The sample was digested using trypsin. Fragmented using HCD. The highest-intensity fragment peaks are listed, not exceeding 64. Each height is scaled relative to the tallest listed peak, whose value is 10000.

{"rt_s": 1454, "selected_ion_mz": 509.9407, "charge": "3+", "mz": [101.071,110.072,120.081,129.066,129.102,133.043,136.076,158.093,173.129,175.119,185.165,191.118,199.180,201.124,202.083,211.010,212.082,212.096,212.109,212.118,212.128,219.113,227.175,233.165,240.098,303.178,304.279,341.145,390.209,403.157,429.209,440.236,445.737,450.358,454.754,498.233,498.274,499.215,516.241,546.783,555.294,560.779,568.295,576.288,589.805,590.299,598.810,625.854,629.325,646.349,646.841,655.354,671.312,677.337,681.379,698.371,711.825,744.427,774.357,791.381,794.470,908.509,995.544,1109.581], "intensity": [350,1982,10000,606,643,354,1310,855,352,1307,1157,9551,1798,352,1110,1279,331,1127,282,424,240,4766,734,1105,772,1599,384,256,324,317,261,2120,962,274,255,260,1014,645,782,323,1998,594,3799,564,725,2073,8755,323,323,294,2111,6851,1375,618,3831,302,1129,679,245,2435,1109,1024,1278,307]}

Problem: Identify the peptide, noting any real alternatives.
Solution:
1. AFISNSNLIQHQR (prob. 99%)

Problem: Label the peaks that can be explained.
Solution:
imm(Q)	101.071
imm(H)	110.072
imm(F)	120.081
y1-17	158.093
int. IS-28	173.129
y1	175.119
a2	191.118
int. LI-28	199.180
int. IS	201.124
int. SN	202.083
y3-17(2+)	212.109
b2	219.113
int. LI	227.175
y2	303.178
int. SNSN	403.157
int. NSNL	429.209
y3	440.236
y7(2+)	454.754
y8(2+)	498.274
b5-17	516.241
y9-17(2+)	546.783
y9(2+)	555.294
y4	568.295
y10-18(2+)	589.805
y10-17(2+)	590.299
y10(2+)	598.810
y11-18(2+)	646.349
y11-17(2+)	646.841
y11(2+)	655.354
y5	681.379
y6	794.470
y7	908.509
y8	995.544
y9	1109.581

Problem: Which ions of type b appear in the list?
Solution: b2.

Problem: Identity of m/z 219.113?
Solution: Peak m/z 219.113 -> b2: the first 2 residues (AF), charge 1+.

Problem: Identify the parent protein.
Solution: Zinc finger protein 571 (ZNF571, Q7Z3V5), residues 399 to 411.

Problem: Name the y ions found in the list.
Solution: y1, y2, y3, y4, y5, y6, y7, y8, y9, y10 and y11.